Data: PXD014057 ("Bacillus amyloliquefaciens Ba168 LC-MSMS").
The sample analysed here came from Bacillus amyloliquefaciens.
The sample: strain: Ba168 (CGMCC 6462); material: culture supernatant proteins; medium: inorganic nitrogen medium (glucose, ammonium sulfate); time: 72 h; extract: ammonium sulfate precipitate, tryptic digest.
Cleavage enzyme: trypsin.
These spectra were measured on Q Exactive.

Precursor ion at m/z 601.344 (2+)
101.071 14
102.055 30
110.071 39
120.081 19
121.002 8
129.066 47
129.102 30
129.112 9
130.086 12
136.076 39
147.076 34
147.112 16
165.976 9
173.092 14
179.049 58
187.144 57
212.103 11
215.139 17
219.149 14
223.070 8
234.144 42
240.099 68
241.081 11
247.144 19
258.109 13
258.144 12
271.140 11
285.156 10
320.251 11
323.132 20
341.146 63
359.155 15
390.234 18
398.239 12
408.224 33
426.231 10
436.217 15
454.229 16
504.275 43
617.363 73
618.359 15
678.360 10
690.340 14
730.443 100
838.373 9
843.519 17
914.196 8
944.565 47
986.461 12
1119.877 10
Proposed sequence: EQTIIINGVSK, 0.99
Calculated monoisotopic mass: 1200.6714 Da
Share of listed intensity explained: 59%
Measured neutral mass: 1200.673 Da
Stretches of unproven order: E1-Q2, G8-V9
Peak identities:
immonium Q 101.071
a1 102.055
y1-H2O 129.102
y1-NH3 130.086
y1 147.112
internal TI-CO 187.144
internal TI 215.139
y2 234.144
b2-H2O 240.099
b2-NH3 241.081
b2 258.109
internal NGV 271.140
internal ING 285.156
b3-H2O 341.146
b3 359.155
y4 390.234
internal IING 398.239
b4-H2O 454.229
y5 504.275
y6 617.363
y7 730.443
y8 843.519
y9 944.565